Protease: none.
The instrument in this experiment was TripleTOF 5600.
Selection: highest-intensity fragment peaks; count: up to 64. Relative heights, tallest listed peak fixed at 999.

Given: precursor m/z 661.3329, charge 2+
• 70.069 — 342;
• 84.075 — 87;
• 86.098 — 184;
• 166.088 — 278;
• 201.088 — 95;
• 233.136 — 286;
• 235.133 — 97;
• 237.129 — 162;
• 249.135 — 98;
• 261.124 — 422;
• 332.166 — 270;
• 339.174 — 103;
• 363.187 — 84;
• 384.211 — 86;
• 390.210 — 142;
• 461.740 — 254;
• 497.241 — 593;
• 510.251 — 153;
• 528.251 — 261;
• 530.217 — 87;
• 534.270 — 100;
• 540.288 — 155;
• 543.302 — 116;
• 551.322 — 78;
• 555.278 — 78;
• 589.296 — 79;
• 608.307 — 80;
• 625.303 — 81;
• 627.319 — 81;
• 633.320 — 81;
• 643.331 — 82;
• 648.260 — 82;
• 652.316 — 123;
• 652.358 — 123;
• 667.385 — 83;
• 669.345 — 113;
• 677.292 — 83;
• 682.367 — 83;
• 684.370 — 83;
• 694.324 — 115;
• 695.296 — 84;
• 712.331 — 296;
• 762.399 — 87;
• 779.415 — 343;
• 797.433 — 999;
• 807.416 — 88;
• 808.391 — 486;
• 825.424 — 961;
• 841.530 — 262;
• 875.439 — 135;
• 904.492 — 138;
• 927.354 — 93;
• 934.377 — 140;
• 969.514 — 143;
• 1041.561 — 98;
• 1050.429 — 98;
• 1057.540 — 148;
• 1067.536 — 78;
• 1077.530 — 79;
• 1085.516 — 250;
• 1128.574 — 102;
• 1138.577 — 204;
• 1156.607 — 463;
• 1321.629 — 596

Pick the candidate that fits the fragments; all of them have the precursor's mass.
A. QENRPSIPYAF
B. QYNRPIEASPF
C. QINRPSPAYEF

Select A (QENRPSIPYAF). The number of matched b and y ions is 8 for A, 1 for B and 1 for C.

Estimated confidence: 0.99
Marked peaks:
mz,ion
86.10,Imm-L/I
166.09,y1
461.74,b8++
497.24,y4
510.25,b4-H2O
528.25,b4
534.27,b9-H2O++
625.30,b5
652.32,precursor-H2O++
694.32,b6-H2O
712.33,b6
807.42,b7-H2O
808.39,b7-NH3
825.42,b7
1057.54,a9
1067.54,b9-H2O
1085.52,b9
1138.58,b10-H2O